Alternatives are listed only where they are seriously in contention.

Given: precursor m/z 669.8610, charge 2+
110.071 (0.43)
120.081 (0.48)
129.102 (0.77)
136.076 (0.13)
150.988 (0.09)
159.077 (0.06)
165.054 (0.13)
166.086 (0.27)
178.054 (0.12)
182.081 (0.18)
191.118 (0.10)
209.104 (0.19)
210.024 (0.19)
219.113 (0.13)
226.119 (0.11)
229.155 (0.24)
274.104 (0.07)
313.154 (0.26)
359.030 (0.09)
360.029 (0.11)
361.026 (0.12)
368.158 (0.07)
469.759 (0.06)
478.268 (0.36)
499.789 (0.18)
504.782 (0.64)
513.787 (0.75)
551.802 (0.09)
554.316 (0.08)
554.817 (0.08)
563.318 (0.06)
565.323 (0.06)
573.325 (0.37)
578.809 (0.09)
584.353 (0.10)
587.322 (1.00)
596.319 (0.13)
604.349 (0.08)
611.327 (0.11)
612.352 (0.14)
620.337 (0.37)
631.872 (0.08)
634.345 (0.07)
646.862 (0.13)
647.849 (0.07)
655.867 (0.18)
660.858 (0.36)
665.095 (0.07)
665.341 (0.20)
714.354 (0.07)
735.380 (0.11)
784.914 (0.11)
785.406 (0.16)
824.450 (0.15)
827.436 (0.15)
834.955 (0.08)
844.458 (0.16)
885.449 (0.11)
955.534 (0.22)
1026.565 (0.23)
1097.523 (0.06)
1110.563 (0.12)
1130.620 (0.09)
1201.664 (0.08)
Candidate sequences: {"KIARDEGGKAFF": "almost certain"}
Mods: none | Molecular formula: C61H95N17O17 | Error: -1.3 ppm | Matched intensity: 43% | Cleavages seen: 5 of 11 | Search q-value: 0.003 | From protein: ADP/ATP translocase 2 (SLC25A5, P05141) | Location: 260-271 | Residues whose order the peaks leave open: K1-D5, E6-G8
Fragment matches: 166.086 [y1+] | 313.154 [y2+] | 584.353 [b5+] | 827.436 [b8+] | 955.534 [b9+] | 478.268 [b9++] | 1026.565 [b10+] | 513.787 [b10++] | 587.322 [b11++] | 469.759 [b9-NH3++] | 504.782 [b10-H2O++] | 578.809 [b11-NH3++] | 660.858 [p-H2O++] | 191.118 [internal AF-CO] | 219.113 [internal AF] | 120.081 [Imm-F]

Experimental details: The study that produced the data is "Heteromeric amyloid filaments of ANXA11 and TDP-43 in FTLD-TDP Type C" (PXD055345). The sample was sourced from Homo sapiens. Sample conditions: material: prefrontal cortex, sarkosyl-insoluble filament extract; clinical group: FTLD-TDP type C; extract: sarkosyl-insoluble, chymotrypsin digest; fraction: 3. Enzyme used for proteolysis: chymotrypsin. The measurements used Q Exactive Plus as the mass spectrometer and HCD for fragmentation.